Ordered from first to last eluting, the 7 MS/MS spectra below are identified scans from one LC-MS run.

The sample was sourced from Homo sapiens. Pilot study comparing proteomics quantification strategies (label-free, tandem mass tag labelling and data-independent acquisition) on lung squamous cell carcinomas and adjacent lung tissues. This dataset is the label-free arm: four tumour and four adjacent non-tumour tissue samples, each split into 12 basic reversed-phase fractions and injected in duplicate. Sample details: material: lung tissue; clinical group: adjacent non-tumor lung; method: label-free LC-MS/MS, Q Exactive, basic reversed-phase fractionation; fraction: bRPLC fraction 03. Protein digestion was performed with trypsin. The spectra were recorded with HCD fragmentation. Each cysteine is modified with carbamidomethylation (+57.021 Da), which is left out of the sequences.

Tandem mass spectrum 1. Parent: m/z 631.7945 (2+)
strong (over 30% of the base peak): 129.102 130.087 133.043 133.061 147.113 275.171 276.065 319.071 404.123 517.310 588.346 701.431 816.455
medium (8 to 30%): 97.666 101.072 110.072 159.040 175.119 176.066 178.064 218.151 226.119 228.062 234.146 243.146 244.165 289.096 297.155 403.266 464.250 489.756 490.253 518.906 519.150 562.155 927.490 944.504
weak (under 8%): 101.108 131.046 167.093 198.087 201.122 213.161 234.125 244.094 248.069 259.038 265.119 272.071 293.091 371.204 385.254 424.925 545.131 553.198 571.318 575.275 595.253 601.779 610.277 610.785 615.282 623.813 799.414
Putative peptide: (+43.01)-DCQDIANKGAK (0.99)
Precursor error: +1.9 ppm
Peaks accounted for: 101.072 is immonium Q | 101.108 is immonium K | 129.102 is y1-H2O | 130.087 is y1-NH3 | 131.046 is a1 | 133.043 is immonium C(cam) | 147.113 is y1 | 159.040 is b1 | 201.122 is y2-NH3 | 218.151 is y2 | 243.146 is NK internal | 244.094 is QD internal | 275.171 is y3 | 289.096 is CQ internal | 319.071 is b2 | 371.204 is ANKG internal | 385.254 is y4-H2O | 403.266 is y4 | 404.123 is CQD internal | 464.250 is y9-NH3++ | 517.310 is y5 | 545.131 is b4-NH3 | 562.155 is b4 | 571.318 is y6-NH3 | 588.346 is y6 | 701.431 is y7 | 816.455 is y8 | 927.490 is y9-NH3

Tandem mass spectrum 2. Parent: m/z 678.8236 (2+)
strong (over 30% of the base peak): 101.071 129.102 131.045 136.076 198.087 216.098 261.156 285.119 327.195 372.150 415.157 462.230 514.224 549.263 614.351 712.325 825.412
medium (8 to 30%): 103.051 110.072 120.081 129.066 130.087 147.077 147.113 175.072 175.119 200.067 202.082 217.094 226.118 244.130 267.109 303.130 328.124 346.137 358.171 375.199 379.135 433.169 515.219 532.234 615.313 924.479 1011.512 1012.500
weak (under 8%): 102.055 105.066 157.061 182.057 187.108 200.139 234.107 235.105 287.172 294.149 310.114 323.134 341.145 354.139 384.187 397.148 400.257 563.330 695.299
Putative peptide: (+43.01)-SSQSVLYSSNNK (0.99)
Precursor error: +0.7 ppm
Peaks accounted for: 101.071 is immonium Q | 103.051 is a1 | 129.102 is y1-H2O | 130.087 is y1-NH3 | 131.045 is b1 | 136.076 is immonium Y | 147.077 is SS-CO internal | 147.113 is y1 | 157.061 is SS-H2O internal | 175.072 is SS internal | 187.108 is SV internal | 198.087 is SQ-H2O internal | 200.067 is b2-H2O | 202.082 is SN internal | 216.098 is SQ internal | 244.130 is y2-NH3 | 261.156 is y2 | 285.119 is SQS-H2O internal | 303.130 is SQS internal | 328.124 is b3-H2O | 346.137 is b3 | 358.171 is y3-NH3 | 375.199 is y3 | 415.157 is b4-H2O | 433.169 is b4 | 462.230 is y4 | 514.224 is b5-H2O | 532.234 is b5 | 549.263 is y5 | 695.299 is y6-NH3 | 712.325 is y6 | 825.412 is y7 | 924.479 is y8 | 1011.512 is y9

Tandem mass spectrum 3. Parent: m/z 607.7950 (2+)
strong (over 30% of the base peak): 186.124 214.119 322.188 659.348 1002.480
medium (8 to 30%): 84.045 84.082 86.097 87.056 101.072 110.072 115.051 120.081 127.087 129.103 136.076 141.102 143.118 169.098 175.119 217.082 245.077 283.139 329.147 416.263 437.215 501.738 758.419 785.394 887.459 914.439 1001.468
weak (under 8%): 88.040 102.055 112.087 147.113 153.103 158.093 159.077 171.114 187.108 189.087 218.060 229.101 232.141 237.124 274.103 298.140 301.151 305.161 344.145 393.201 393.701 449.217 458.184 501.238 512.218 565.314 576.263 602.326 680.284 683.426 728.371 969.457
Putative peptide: (+43.01)-AVSEGYKDFR (0.99)
Precursor error: +2.2 ppm
Peaks accounted for: 84.045 is immonium E-H2O | 84.082 is immonium K-NH3 | 87.056 is a1 | 88.040 is immonium D | 102.055 is immonium E | 112.087 is immonium R-NH3 | 115.051 is b1 | 120.081 is immonium F | 136.076 is immonium Y | 158.093 is y1-NH3 | 169.098 is VS-H2O internal | 175.119 is y1 | 186.124 is a2 | 187.108 is VS internal | 189.087 is SE-CO internal | 214.119 is b2 | 217.082 is SE internal | 274.103 is SEG internal | 283.139 is b3-H2O | 301.151 is b3 | 305.161 is y2-NH3 | 322.188 is y2 | 393.201 is y6++ | 437.215 is y3 | 501.238 is y8++ | 565.314 is y4 | 728.371 is y5 | 785.394 is y6 | 914.439 is y7 | 1001.468 is y8

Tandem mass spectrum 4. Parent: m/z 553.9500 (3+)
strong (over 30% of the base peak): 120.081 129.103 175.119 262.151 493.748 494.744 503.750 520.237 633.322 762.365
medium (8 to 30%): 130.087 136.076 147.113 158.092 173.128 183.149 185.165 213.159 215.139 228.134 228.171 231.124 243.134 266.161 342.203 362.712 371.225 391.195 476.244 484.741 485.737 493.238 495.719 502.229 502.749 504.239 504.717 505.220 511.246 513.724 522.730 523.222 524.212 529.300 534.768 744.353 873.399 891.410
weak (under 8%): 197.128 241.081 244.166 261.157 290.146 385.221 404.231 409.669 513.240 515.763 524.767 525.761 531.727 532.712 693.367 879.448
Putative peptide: KHKDFLEELEESR (0.99)
Precursor error: +1.1 ppm
Peaks accounted for: 120.081 is immonium F | 158.092 is y1-NH3 | 175.119 is y1 | 262.151 is y2 | 266.161 is b2 | 385.221 is b6++ | 391.195 is y3 | 493.748 is y8-H2O++ | 502.229 is y4-H2O | 502.749 is y8++ | 520.237 is y4 | 633.322 is y5 | 744.353 is y6-H2O | 762.365 is y6 | 873.399 is y7-H2O | 891.410 is y7

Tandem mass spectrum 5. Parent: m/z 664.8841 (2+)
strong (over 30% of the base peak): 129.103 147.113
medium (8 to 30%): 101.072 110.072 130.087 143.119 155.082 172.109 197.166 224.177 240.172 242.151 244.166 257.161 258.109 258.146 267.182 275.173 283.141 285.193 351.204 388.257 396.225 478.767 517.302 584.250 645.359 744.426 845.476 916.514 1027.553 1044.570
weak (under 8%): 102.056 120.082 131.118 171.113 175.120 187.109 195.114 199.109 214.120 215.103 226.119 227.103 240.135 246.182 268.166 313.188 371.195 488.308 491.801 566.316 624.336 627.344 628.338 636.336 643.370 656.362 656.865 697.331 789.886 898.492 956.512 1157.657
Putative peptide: (+43.01)-KLQATVQELQK (0.90)
Precursor error: +5.8 ppm
Peaks accounted for: 101.072 is immonium Q | 102.056 is immonium E | 129.103 is y1-H2O | 130.087 is y1-NH3 | 147.113 is y1 | 172.109 is b1 | 257.161 is y2-H2O | 258.146 is y2-NH3 | 267.182 is b2-H2O | 268.166 is b2-NH3 | 275.173 is y2 | 285.193 is b2 | 313.188 is LQA internal | 371.195 is QEL internal | 388.257 is y3 | 396.225 is b3-NH3 | 517.302 is y4 | 627.344 is y5-H2O | 628.338 is y5-NH3 | 645.359 is y5 | 744.426 is y6 | 845.476 is y7 | 916.514 is y8 | 1027.553 is y9-NH3 | 1044.570 is y9 | 1157.657 is y10

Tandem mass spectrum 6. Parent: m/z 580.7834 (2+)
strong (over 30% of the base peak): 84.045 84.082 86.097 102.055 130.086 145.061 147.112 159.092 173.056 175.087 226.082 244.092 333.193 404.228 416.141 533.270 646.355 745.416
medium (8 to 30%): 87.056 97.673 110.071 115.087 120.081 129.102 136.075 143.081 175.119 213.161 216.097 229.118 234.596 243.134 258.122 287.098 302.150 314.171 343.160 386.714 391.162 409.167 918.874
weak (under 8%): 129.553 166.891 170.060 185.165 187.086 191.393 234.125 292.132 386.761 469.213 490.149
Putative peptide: (+43.01)-ENEVLEAWK (0.99)
Precursor error: +1.1 ppm
Peaks accounted for: 84.045 is immonium E-H2O | 84.082 is immonium K-NH3 | 86.097 is immonium L/I | 87.056 is immonium N | 102.055 is immonium E | 129.102 is y1-H2O | 130.086 is y1-NH3 | 145.061 is a1 | 147.112 is y1 | 159.092 is immonium W | 173.056 is b1 | 185.165 is VL-CO internal | 213.161 is VL internal | 216.097 is NE-CO internal | 226.082 is NE-H2O internal | 229.118 is EV internal | 243.134 is LE internal | 244.092 is NE internal | 258.122 is AW internal | 287.098 is b2 | 314.171 is LEA internal | 333.193 is y2 | 343.160 is NEV internal | 404.228 is y3 | 416.141 is b3 | 533.270 is y4 | 646.355 is y5 | 745.416 is y6

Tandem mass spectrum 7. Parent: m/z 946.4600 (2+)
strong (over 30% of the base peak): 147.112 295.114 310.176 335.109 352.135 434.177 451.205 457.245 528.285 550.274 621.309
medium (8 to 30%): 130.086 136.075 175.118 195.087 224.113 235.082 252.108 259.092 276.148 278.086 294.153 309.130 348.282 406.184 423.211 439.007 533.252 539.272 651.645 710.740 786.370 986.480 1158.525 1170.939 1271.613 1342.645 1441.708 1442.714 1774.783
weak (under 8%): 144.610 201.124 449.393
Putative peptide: (+43.01)-NHGVVALGDTVEEAFYK (0.99)
Precursor error: -3.0 ppm
Peaks accounted for: 130.086 is y1-NH3 | 136.075 is immonium Y | 147.112 is y1 | 195.087 is HG internal | 201.124 is TV internal | 259.092 is EE internal | 278.086 is b2-NH3 | 294.153 is HGV internal | 295.114 is b2 | 310.176 is y2 | 335.109 is b3-NH3 | 352.135 is b3 | 423.211 is a4 | 434.177 is b4-NH3 | 451.205 is b4 | 457.245 is y3 | 528.285 is y4 | 533.252 is b5-NH3 | 550.274 is b5 | 621.309 is b6 | 786.370 is y6 | 986.480 is y8 | 1158.525 is y10 | 1271.613 is y11 | 1342.645 is y12 | 1441.708 is y13 | 1442.714 is y13 isotope